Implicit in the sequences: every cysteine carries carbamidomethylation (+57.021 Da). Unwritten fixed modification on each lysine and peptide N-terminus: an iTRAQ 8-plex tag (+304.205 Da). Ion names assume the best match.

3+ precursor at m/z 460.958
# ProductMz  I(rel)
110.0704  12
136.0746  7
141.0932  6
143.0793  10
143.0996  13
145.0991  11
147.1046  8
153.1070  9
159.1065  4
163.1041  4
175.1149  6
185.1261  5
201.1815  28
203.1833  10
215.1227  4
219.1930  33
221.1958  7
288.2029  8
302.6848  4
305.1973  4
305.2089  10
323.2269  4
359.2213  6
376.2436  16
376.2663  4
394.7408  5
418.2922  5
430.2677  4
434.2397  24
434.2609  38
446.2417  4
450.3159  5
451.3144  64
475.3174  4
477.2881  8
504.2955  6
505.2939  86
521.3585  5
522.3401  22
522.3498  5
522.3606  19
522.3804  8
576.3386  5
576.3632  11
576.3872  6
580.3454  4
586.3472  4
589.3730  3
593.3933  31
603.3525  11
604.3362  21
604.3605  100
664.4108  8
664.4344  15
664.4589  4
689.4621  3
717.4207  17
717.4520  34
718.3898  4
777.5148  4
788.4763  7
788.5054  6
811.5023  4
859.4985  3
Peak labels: 434.2609 is b1, 451.3144 is y1, 477.2881 is a2, 505.2939 is b2, 522.3606 is y2, 576.3632 is a3, 586.3472 is b3-H2O, 593.3933 is y3, 604.3605 is b3, 664.4344 is y4, 717.4520 is b4, 777.5148 is y5, 788.4763 is b5
Rank 1: EAVIAAAK, 99%
PTMs: only the fixed ones
Elemental formula: C48[13C]14H109N15[15N]2O17
Theoretical neutral mass: 1379.8598 Da
Matched intensity: 50%
Backbone bonds with an ion: 7 of 7
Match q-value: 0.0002
Neutral mass: 1379.852 Da
Stretches of unproven order: none

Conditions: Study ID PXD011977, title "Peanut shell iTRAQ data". The sample comes from Arachis hypogaea. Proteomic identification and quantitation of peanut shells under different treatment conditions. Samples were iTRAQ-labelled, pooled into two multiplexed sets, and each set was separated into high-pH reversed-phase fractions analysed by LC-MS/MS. Recorded for this sample: run type: fraction series; material: shell; extract: high-pH reversed-phase peptide fraction; itraq channels: mixed treatment conditions. The digest was prepared with trypsin. The peptides were measured on TripleTOF 5600.